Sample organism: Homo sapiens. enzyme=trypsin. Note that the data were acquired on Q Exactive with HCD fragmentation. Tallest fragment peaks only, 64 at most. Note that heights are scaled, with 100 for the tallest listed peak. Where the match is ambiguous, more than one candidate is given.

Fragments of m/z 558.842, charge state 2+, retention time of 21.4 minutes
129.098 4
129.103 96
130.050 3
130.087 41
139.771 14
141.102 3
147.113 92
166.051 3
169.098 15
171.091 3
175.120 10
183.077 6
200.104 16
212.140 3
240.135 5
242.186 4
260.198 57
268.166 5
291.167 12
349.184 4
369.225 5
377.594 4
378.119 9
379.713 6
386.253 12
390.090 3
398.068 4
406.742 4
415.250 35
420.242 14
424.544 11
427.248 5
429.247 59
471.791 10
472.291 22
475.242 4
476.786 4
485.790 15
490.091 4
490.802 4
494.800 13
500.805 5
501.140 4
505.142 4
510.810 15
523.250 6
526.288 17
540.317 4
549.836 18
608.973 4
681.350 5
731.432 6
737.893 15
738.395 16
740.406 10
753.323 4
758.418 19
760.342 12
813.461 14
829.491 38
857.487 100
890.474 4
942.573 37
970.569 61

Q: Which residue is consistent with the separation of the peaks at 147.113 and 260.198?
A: Difference 113.085, in line with leucine or isoleucine (L/I) (residue mass 113.084).

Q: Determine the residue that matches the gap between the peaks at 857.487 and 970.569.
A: Measured gap 113.082 versus residue mass 113.084: a match to leucine or isoleucine (L/I).

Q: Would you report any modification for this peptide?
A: No modifications to list.

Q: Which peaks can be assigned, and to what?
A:
147.113: y1
260.198: y2
731.432: y7
494.800: y9 2+
386.253: b3
758.418: b7
379.713: b7 2+
857.487: b8
429.247: b8 2+
970.569: b9
485.790: b9 2+
129.103: y1-H2O
130.087: y1-NH3
242.186: y2-H2O
212.140: b2-H2O
369.225: b3-NH3
740.406: b7-H2O
420.242: b8-H2O 2+
476.786: b9-H2O 2+
829.491: a8
942.573: a9
549.836: p-H2O 2+

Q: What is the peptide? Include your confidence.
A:
- KTRPSSTVIK | very likely

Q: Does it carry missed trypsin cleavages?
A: Missed cleavage count: 1; located after K1.

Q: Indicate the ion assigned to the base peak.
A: The ion at m/z 857.487 is b8, corresponding to the first 8 residues (KTRPSSTV), charge 1+.

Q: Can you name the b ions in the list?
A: b3, b7, b8 and b9.